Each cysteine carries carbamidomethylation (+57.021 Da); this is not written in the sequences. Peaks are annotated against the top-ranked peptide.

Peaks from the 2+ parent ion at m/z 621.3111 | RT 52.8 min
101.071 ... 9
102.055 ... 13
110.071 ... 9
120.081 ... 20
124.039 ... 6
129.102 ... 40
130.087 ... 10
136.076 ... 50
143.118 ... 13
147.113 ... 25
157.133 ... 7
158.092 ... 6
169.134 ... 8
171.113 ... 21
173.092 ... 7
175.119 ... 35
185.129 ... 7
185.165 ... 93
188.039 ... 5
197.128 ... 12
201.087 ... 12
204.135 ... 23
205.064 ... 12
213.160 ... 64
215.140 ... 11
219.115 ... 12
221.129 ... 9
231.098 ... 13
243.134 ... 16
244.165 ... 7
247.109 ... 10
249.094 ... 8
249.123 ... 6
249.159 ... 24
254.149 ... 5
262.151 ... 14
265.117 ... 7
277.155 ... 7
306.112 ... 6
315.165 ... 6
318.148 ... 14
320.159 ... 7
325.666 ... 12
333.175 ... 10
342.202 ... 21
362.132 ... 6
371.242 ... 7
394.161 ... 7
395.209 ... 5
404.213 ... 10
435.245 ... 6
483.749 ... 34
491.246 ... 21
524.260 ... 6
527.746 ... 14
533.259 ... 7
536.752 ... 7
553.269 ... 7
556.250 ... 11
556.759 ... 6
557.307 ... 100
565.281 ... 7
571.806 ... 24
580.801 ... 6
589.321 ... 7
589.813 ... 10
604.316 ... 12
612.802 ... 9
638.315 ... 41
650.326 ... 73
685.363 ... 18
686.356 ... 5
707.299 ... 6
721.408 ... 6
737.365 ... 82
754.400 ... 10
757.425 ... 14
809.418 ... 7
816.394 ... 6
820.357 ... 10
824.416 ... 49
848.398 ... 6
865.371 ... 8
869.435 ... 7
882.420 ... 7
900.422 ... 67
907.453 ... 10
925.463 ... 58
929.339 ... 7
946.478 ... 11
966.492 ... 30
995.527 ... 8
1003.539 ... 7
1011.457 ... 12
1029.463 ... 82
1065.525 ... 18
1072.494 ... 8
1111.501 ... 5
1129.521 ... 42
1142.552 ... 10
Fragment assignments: a2 at 185.165 | y9 at 1029.463 | y7 at 737.365 | y6 at 650.326 | y8 at 900.422 | b2 at 213.160 | Imm-Y at 136.076 | y1 at 175.119 | b3 at 342.202 | Imm-E at 102.055 | y6++ at 325.666 | y9-H2O at 1011.457 | y10 at 1142.552 | precursor-NH3++ at 612.802 | y5 at 553.269 | y8-H2O at 882.420 | y1-NH3 at 158.092
Peptide candidates:
- VLEYSPSAGYR (0.99)
Monoisotopic mass: 1240.6088 Da | Observed mass: 1240.608 Da | Order not shown by the fragments: S7-Y10
Likely co-fragmented peptide: IGM[Oxidation]TSVFSAEGK, charge 2, m/z 621.81; its peaks: y1 at 147.113 | b2 at 171.113 | y2 at 204.135 | b3 at 318.148 | y3 at 333.175 | y4 at 404.213 | y5 at 491.246 | y6 at 638.315 | y8 at 824.416 | y9 at 925.463 | y10 at 1072.494 | y11 at 1129.521

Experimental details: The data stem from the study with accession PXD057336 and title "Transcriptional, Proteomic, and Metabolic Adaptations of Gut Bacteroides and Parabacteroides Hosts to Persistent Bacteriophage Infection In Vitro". The protease here was trypsin. Instrument and fragmentation method: Orbitrap Exploris 480, HCD.